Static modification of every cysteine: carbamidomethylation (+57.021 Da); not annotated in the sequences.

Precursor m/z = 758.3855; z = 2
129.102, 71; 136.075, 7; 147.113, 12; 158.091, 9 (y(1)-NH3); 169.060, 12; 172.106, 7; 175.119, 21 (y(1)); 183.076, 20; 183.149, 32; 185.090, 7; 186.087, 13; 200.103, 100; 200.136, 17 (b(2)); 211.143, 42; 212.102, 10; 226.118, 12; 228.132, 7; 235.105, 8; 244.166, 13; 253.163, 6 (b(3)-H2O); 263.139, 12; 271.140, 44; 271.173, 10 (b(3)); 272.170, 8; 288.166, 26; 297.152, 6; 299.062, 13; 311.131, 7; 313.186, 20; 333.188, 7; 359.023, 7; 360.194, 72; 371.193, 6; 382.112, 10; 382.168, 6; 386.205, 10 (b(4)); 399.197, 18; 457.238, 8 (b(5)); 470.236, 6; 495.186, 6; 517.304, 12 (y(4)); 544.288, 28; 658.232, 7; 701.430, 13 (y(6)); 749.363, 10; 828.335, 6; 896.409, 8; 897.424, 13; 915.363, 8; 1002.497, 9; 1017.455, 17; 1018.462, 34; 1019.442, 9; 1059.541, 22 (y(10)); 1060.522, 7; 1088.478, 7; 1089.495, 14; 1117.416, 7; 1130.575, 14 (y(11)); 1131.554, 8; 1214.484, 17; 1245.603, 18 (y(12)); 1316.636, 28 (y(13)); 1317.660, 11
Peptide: AKADAGGEDAILQTR (99%)
Mods: none; Error: -8.2 ppm; Backbone bonds with an ion: 7 of 14; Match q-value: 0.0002; Protein match: Ubiquitin-like-conjugating enzyme ATG3 (Atg3, Q9CPX6); Residues: 184-198; Stretches of unproven order: A1-K2, G6-D9, A10-I11, L12-T14

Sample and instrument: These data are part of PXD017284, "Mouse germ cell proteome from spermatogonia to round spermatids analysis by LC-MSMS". Sample organism: Mus musculus. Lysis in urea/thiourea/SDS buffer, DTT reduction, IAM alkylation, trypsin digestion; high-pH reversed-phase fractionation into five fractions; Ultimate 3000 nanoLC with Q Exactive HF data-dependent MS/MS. Recorded for this sample: material: male germ cells; time: round spermatids; fraction: fraction 1. Protein cleavage by trypsin. Spectra were recorded on Q Exactive HF using HCD fragmentation.